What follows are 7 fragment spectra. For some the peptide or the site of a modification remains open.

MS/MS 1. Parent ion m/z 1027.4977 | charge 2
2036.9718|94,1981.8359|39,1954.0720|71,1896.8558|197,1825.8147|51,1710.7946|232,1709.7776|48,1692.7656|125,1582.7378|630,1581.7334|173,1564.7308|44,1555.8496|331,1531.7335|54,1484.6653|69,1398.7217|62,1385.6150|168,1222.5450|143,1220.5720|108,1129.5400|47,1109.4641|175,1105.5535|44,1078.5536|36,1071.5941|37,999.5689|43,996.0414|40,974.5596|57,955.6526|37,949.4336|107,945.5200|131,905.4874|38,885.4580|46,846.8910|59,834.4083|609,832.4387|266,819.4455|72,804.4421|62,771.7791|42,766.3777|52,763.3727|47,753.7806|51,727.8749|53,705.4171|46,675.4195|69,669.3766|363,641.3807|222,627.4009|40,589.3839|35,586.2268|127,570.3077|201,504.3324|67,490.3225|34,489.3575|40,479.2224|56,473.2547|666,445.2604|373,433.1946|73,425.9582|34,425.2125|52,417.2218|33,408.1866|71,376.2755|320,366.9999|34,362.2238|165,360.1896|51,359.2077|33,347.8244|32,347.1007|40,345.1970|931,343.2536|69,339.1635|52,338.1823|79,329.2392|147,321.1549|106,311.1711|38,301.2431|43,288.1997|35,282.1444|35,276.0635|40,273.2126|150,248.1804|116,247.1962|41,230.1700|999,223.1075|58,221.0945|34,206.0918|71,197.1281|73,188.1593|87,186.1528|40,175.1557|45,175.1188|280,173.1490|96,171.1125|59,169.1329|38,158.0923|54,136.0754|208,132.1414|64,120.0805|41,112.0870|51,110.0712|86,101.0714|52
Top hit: (tmt)-DQPVYLC(cam)DAN(-nh3)GIASYR
Chance of being right: 0.65
Fragment assignments:
whole tag: 230.17
b_1: 345.20
b_2: 473.25
y_8: 834.41
a_2: 445.26
b_4: 669.38
y_1: 175.12
b_5: 832.44
a_4: 641.38
Imm-Y: 136.08
b_3: 570.31
y_10: 1109.46
y_14: 1581.73
y_12: 1385.62
y_11: 1222.55
b_6: 945.52
y_15-NH3: 1692.77
b_8: 1220.57
y_9: 949.43
y_2-NH3: 321.15
y_2: 338.18
internal PV: 197.13
y_3-NH3: 408.19
y_13: 1484.67
a_5: 804.44
y_15-NH3++: 846.89
internal GI: 171.11
y_4-NH3: 479.22
y_1-NH3: 158.09
y_3: 425.21
internal AN(-nh3)GI: 339.16
Imm-Q: 101.07
Imm-R-NH3: 112.09
internal PVY: 360.19
y_15: 1709.78
y_7: 763.37
b_7: 1105.55
internal C(cam)DA: 347.10
internal C(cam)D: 276.06
internal PV-CO: 169.13

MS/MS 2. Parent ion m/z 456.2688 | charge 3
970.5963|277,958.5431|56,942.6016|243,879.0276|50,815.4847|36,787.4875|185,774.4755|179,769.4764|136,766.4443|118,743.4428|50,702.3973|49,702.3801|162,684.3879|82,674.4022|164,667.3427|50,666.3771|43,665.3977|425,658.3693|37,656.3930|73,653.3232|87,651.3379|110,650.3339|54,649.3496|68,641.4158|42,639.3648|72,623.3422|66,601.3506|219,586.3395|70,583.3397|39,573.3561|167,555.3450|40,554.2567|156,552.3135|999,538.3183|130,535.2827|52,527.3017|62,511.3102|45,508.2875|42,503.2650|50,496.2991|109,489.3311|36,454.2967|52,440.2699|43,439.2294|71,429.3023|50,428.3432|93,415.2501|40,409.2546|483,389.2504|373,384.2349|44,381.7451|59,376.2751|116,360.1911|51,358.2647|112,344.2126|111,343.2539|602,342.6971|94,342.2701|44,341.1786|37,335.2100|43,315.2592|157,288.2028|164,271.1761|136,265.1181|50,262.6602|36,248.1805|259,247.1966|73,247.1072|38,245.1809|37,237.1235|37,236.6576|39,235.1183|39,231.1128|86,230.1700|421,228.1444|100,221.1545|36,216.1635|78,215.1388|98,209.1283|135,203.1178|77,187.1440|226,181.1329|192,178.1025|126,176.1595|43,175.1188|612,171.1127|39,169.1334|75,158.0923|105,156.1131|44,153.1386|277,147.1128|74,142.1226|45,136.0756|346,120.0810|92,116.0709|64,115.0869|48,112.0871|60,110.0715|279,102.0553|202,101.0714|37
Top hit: (tmt)-KNETLYTIR
Chance of being right: 0.60
Other possibilities: K(tmt)NETLYTIR 0.35
Fragment assignments for the leading candidate:
y_4: 552.31
y_1: 175.12
y_5: 665.40
whole tag: 230.17
y_3: 389.25
Imm-Y: 136.08
b_3: 601.35
Imm-E: 102.06
a_5: 787.49
a_3: 573.36
a_4: 674.40
y_2: 288.20
y_2-NH3: 271.18
y_6: 766.44
b_1: 358.26
y_1-NH3: 158.09
b_2-NH3++: 228.14
b_4-H2O++: 342.70
b_4-H2O: 684.39
Imm-R-NH3: 112.09
b_2-H2O: 454.30
y_4-NH3: 535.28
b_4: 702.40
b_3-H2O: 583.34
b_2++: 236.66
b_5: 815.48

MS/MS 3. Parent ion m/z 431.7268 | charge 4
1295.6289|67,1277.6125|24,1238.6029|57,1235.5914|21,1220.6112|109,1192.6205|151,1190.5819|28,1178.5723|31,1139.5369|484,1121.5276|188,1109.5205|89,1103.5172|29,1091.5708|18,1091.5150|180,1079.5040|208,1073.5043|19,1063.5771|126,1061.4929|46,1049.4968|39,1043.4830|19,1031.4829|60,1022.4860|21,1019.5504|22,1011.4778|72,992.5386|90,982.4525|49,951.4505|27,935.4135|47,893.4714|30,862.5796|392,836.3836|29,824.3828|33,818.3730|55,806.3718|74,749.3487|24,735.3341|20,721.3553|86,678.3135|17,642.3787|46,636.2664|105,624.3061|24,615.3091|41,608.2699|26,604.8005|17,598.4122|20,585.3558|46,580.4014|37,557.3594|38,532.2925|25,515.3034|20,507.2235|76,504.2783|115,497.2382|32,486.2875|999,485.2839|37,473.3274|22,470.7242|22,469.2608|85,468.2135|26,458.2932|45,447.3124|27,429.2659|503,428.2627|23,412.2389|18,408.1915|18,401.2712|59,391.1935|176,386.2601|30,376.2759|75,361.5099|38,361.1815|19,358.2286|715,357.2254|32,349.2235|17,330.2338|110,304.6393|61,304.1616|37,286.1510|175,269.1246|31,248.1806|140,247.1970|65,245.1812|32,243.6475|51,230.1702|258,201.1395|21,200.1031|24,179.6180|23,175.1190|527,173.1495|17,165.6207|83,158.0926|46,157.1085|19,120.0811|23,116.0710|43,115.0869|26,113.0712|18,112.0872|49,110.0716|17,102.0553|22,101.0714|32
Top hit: (tmt)-QAGVGAAVVAELSER with a calcium ion in place of two protons (+37.947 Da); the site is not settled
Chance of being right: 0.90
Fragment assignments:
b_3: 486.29
b_1: 358.23
y_1: 175.12
b_2: 429.27
y_11: 1139.54
whole tag: 230.17
y_11-H2O: 1121.53
y_3: 391.19
y_2-H2O: 286.15
a_11: 1192.62
y_4: 504.28
a_1: 330.23
b_11: 1220.61
b_3-NH3: 469.26
y_9: 1011.48
y_13: 1295.63
a_2: 401.27
y_12: 1238.60
Imm-R-NH3: 112.09
y_1-NH3: 158.09
b_4: 585.36
b_5: 642.38
a_3: 458.29
a_4: 557.36
y_2: 304.16
Imm-Q: 101.07
y_9-H2O++: 497.24
y_13-H2O: 1277.61
internal GAA: 200.10
Imm-E: 102.06
y_8++: 470.72
y_1-H2O: 157.11
b_2-NH3: 412.24

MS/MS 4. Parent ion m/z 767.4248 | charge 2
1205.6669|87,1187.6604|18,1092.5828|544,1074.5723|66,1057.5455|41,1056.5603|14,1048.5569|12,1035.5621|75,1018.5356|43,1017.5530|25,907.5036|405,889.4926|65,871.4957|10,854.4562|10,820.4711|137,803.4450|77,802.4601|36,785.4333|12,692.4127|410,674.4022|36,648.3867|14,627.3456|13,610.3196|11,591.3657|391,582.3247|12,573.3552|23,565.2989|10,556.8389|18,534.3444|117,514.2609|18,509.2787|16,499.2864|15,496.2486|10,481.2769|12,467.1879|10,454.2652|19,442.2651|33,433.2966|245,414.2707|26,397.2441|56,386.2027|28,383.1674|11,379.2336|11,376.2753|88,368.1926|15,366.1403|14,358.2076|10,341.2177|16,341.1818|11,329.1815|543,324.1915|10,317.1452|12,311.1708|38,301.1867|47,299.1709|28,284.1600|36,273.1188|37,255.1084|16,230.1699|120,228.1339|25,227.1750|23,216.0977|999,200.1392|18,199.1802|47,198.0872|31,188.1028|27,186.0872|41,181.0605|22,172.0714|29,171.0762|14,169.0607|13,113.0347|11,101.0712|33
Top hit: TNLIGQSQTGTGK(tmt)
Chance of being right: 0.99
Fragment assignments:
b_2: 216.10
y_9: 1092.58
b_3: 329.18
y_5: 692.41
y_7: 907.50
y_4: 591.37
y_2: 433.30
y_6: 820.47
whole tag: 230.17
y_3: 534.34
y_1: 376.28
y_10: 1205.67
y_6-NH3: 803.45
y_8: 1035.56
y_9-H2O: 1074.57
y_7-H2O: 889.49
internal LI-CO: 199.18
a_3: 301.19
y_8-NH3: 1018.54
internal GQ: 186.09
b_3-H2O: 311.17
internal GQS: 273.12
y_6-H2O: 802.46
y_5-H2O: 674.40
b_4: 442.27
Imm-Q: 101.07
b_2-H2O: 198.09
internal IGQS: 386.20
internal IGQ: 299.17
a_2: 188.10
a_4: 414.27
internal NL: 228.13
y_8-H2O: 1017.55
internal LI: 227.18
y_4-H2O: 573.36
y_10-H2O: 1187.66
internal NL-CO: 200.14
internal GQS-H2O: 255.11
y_8-H2O++: 509.28
internal NLI: 341.22
b_5: 499.29
b_6: 627.35
internal SQT: 317.15
b_5-H2O: 481.28
b_6-NH3: 610.32

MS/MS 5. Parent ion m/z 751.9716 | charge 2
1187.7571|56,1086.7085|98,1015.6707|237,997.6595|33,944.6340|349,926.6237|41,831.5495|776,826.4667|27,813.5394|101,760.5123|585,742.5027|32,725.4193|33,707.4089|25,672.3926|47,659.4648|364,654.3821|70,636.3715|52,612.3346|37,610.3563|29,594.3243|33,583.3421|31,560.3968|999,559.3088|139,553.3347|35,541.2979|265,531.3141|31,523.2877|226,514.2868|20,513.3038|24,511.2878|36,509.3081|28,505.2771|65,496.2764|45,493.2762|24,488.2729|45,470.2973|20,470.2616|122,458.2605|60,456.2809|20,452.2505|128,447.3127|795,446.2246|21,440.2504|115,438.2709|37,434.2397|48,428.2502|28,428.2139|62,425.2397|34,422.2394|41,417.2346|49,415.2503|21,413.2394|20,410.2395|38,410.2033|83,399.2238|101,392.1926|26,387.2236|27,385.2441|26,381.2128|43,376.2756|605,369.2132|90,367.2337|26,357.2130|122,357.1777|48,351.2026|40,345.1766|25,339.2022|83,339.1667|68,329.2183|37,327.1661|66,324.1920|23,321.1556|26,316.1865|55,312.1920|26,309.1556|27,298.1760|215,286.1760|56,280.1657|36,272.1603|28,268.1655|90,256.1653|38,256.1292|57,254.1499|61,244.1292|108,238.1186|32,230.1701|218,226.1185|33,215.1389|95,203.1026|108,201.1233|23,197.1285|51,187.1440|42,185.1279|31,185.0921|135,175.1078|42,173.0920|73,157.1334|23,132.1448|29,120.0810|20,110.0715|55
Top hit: TTLTAAIATVLAK(tmt)
Chance of being right: 0.99
Fragment assignments:
y_3: 560.40
y_2: 447.31
y_6: 831.55
y_1: 376.28
y_5: 760.51
y_4: 659.46
y_7: 944.63
b_6-H2O: 541.30
y_8: 1015.67
whole tag: 230.17
b_3-H2O: 298.18
b_6: 559.31
b_2-H2O: 185.09
internal LTAA: 357.21
b_5-H2O: 470.26
internal TAA: 244.13
b_2: 203.10
b_4-H2O: 399.22
y_6-H2O: 813.54
y_9: 1086.71
internal TL: 215.14
internal LTA-H2O: 268.17
internal TA: 173.09
b_7-H2O: 654.38
internal ATV-H2O: 254.15
internal LTA: 286.18
y_10: 1187.76
b_3: 316.19
internal TL-H2O: 197.13
b_4: 417.23
b_7: 672.39
b_5: 488.27
a_2: 175.11
internal TL-CO: 187.14
y_7-H2O: 926.62
internal AAI: 256.17
y_8-H2O: 997.66
b_8-H2O: 725.42
internal TAA-H2O: 226.12
y_5-H2O: 742.50
internal AI: 185.13
a_6: 531.31
internal ATV: 272.16
internal TLTA: 387.22
b_9-H2O: 826.47
internal IATV: 385.24
internal TV: 201.12
internal AI-CO: 157.13

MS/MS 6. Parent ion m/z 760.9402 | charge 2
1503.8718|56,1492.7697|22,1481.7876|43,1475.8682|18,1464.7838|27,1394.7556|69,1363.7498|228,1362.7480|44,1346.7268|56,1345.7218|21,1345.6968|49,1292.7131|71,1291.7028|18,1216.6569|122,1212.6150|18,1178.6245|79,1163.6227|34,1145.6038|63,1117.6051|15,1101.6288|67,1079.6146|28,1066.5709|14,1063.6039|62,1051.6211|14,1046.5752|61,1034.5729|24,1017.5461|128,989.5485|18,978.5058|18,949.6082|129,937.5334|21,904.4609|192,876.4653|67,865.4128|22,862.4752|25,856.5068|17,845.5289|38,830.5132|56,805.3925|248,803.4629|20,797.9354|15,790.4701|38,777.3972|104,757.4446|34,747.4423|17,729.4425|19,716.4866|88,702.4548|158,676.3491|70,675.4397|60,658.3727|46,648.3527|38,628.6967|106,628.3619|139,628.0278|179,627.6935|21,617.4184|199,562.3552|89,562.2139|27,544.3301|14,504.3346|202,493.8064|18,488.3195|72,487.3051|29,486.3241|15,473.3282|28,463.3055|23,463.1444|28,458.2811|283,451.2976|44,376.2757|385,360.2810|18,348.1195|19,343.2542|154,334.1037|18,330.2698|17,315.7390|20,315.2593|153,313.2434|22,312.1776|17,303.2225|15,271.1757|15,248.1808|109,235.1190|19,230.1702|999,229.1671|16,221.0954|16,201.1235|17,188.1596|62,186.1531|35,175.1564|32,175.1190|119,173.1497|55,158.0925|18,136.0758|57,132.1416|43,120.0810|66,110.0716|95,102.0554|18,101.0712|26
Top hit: (tmt)-IDW(diox)EVLQK(tmt)
Chance of being right: 0.90
Fragment assignments:
whole tag: 230.17
y_1: 376.28
b_2: 458.28
b_4: 805.39
y_2: 504.33
y_3: 617.42
b_5: 904.46
b_1: 343.25
a_1: 315.26
b_6: 1017.55
a_4: 777.40
y_4: 716.49
y_7: 1178.62
b_3: 676.35
a_5: 876.47
b_7: 1145.60
y_6: 1063.60
y_6-NH3: 1046.58
y_5: 845.53
a_3: 648.35
y_2-NH3: 487.31
internal DW(diox)E: 463.14
internal DW(diox)EV: 562.21
Imm-Q: 101.07
Imm-E: 102.06
a_6: 989.55
a_7: 1117.61
y_2-H2O: 486.32

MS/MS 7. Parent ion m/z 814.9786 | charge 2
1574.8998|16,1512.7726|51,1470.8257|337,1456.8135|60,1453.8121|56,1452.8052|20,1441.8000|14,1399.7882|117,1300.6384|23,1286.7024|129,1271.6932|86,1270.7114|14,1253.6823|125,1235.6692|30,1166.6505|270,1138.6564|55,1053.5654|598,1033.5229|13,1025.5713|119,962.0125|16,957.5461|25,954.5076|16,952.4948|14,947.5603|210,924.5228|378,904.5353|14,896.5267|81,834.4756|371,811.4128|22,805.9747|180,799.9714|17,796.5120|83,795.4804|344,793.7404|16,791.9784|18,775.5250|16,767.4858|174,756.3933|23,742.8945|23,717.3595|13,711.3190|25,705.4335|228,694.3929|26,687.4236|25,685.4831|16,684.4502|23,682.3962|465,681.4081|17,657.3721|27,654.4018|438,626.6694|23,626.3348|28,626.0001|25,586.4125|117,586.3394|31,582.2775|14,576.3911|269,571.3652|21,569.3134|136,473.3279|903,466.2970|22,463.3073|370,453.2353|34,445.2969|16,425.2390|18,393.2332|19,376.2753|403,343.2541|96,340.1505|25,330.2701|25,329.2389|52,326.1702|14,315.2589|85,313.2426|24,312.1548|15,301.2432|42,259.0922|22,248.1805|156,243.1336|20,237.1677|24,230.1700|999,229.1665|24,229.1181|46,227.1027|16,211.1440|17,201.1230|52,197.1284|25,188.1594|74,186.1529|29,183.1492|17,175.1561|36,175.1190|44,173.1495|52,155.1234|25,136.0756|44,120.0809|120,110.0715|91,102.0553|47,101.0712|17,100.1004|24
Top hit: (tmt)-ID(-h2o)ELIEEISK(tmt)
Chance of being right: 0.55
Other possibilities: (tmt)-IDE(-h2o)LIEEISK(tmt) 0.35
Fragment assignments for the leading candidate:
whole tag: 230.17
b_7: 1053.57
b_4: 682.40
a_4: 654.40
y_1: 376.28
b_6: 924.52
y_5: 834.48
y_2: 463.31
b_5: 795.48
b_8: 1166.65
y_3: 576.39
y_4: 705.43
y_6: 947.56
precursor-H2O++: 805.97
a_5: 767.49
b_3: 569.31
y_9: 1286.70
b_9: 1253.68
a_7: 1025.57
b_1: 343.25
a_1: 315.26
a_6: 896.53
a_8: 1138.66
internal IS: 201.12
Imm-E: 102.06
internal D(-h2o)ELI: 453.24
y_8-H2O++: 586.34
b_9-H2O: 1235.67
internal D(-h2o)EL: 340.15
y_4-H2O: 687.42
internal EE: 259.09
internal EL: 243.13
y_2-H2O: 445.30

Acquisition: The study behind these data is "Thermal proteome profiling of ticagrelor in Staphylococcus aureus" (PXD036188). Sample source (organism): Staphylococcus aureus. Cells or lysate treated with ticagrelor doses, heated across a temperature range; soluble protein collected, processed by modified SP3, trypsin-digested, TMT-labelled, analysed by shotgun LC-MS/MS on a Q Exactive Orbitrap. The protein sample was treated with trypsin for digestion. Source instrument: Q Exactive.